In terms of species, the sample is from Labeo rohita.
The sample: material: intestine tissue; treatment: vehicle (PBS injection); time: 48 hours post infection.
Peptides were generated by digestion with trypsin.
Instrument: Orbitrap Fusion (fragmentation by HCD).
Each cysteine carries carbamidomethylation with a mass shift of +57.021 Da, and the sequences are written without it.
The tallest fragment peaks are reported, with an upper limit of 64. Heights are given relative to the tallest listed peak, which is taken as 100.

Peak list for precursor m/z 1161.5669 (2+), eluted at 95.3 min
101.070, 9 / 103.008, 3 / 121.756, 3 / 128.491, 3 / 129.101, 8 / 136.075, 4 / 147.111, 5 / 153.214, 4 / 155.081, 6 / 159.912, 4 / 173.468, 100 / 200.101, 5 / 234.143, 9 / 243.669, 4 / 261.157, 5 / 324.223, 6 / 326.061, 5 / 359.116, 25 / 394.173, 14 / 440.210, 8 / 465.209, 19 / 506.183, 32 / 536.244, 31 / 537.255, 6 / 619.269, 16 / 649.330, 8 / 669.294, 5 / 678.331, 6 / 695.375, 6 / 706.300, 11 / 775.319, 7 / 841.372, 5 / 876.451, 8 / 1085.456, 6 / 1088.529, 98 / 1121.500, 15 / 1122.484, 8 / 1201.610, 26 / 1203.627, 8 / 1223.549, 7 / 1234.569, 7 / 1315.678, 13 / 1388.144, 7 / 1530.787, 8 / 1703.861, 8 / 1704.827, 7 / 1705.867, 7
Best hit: DDQFLSSSQLLPDNLIAACSK, very high
Molecular formula: C99H160N26O36S
Monoisotopic mass: 2321.1209 Da
Error: -0.7 ppm
Cleavages seen: 13 of 20
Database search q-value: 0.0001
Measured neutral mass: 2321.119 Da
Residues whose order the peaks leave open: D1-Q3, S7-L10, P12-D13, N14-L15
Identified fragments: {"y10": 1088.529, "b4": 506.183, "y5": 536.244, "y11": 1201.610, "b3": 359.116, "y4": 465.209, "b5": 619.269, "b10": 1121.500, "y3": 394.173, "b6": 706.300, "Imm-Q": 101.070, "y2": 234.143, "y16": 1703.861, "y8": 876.451, "internal LPDN": 440.210, "y6": 649.330, "y1-H2O": 129.101, "b7-H2O": 775.319, "internal LLP": 324.223, "internal FL": 261.157, "y1": 147.111}